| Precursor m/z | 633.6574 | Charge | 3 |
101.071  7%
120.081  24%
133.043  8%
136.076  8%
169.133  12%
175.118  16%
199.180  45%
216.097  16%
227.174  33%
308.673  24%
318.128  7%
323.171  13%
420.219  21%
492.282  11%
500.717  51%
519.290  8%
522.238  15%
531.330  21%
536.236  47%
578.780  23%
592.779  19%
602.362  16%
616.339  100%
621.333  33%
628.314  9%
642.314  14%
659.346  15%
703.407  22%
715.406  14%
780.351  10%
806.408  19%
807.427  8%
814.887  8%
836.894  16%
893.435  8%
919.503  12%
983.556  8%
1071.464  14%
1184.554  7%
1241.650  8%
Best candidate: ILIFSGDTDAIVPVTGSR, carrying a calcium ion in place of two protons (+37.947 Da) at an undetermined site (confidence 0.90)
Measured neutral mass: 1897.950 Da
Explained peaks:
y1+ 175.118
y4+ 420.219
y5+ 519.290
y6+ 616.339
y6++ 308.673
y7+ 715.406
y15++ 780.351
y16++ 836.894
y17++ 893.435
b2+ 227.174
b10+ 1071.464
b11+ 1184.554
a2+ 199.180
Imm-F 120.081

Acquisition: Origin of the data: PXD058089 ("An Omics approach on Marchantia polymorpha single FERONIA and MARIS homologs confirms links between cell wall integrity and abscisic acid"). This sample is of Marchantia polymorpha origin. Recorded for this sample: run type: fraction series; material: thallus with rhizoids; pooled conditions: Tak-1, Tak-2, Mpfer-1, Mpmri-1; extract: strong cation exchange fractionation; fraction: SCX fraction 7. The sample was digested using trypsin. Fragmentation by HCD; spectra measured on Q Exactive Plus.